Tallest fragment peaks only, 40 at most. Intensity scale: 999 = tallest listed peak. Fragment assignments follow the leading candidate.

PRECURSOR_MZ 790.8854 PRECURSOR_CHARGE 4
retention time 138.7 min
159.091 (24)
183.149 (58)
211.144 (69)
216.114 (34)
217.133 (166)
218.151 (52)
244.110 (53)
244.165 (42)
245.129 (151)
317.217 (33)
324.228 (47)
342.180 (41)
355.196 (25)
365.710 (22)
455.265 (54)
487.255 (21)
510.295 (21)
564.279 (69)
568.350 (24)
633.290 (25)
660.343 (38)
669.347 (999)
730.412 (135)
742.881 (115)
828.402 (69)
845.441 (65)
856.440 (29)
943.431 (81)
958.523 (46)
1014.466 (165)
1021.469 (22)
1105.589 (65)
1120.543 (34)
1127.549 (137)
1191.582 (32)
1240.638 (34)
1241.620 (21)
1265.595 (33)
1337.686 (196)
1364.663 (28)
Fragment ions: [(244.165, "y2"), (730.412, "y6"), (365.710, "y6^2"), (845.441, "y7"), (958.523, "y8"), (1105.589, "y9"), (244.110, "b2"), (355.196, "y3-18"), (216.114, "a2"), (159.091, "immonium W")]
Possible identities:
- GWQSINESDMLAKPDPNTAFIDPFIEPK, probability 60%
- something unlisted, probability 40%
Precursor neutral mass: 3159.512 Da

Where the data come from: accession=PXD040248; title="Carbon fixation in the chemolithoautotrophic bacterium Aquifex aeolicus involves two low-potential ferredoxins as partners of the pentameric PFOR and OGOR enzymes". The analysed material came from Aquifex aeolicus. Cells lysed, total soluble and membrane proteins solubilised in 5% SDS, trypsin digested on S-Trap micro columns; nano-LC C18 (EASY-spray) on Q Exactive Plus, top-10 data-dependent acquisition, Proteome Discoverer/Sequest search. The sample: strain: VF5; material: cells; medium: SME mineral medium with thiosulfate under H2/CO2; time: late exponential phase; extract: total protein extract (5% SDS), S-Trap digestion. Proteolysis was carried out with trypsin. Fragmentation used: HCD.